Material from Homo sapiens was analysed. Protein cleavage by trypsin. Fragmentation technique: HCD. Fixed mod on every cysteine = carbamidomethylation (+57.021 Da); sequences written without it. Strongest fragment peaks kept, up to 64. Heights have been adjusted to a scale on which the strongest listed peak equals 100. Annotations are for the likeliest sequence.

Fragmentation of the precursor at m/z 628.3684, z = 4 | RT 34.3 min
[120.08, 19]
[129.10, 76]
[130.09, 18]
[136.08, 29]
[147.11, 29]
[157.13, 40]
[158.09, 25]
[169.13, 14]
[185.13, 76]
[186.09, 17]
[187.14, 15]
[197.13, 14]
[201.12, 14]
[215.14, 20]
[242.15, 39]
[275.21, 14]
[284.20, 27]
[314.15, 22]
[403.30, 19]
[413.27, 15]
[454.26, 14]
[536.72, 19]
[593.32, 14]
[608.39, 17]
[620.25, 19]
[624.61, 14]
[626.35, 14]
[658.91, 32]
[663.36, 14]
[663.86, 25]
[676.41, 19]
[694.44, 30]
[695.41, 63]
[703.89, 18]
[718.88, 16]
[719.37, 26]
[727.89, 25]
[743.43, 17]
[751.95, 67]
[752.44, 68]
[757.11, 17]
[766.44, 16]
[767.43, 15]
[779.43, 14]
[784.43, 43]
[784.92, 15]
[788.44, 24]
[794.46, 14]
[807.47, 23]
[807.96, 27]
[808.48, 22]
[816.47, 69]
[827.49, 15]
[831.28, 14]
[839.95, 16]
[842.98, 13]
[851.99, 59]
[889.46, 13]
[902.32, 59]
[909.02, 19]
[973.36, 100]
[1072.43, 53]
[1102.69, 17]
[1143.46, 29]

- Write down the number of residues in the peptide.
  A total of 22 residues.

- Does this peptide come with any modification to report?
  No modification to report.

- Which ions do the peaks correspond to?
  147.11 is y1, 275.21 is y2, 403.30 is y3, 1102.69 is y9, 608.39 is y10²⁺, 658.91 is y11²⁺, 694.44 is y12²⁺, 751.95 is y13²⁺, 816.47 is y14²⁺, 851.99 is y15²⁺, 757.11 is y20³⁺, 242.15 is b2, 695.41 is b6, 808.48 is b7, 129.10 is y1-H2O, 130.09 is y1-NH3, 743.43 is y13-NH3²⁺, 807.47 is y14-H2O²⁺, 807.96 is y14-NH3²⁺, 842.98 is y15-H2O²⁺, 454.26 is int. KPVE

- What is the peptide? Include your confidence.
  LQKPVEIAEDATLEETLVKKKK, 99%

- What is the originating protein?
  PIN2/TERF1-interacting telomerase inhibitor 1 (PINX1, Q96BK5), residues 302 to 323.

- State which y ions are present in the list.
  y1, y2, y3, y9, y10, y11, y12, y13, y14, y15 and y20.

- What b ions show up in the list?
  b2, b6 and b7.

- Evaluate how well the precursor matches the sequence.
  The calculated m/z equals 628.3665; accordingly, the error equals +3.1 ppm.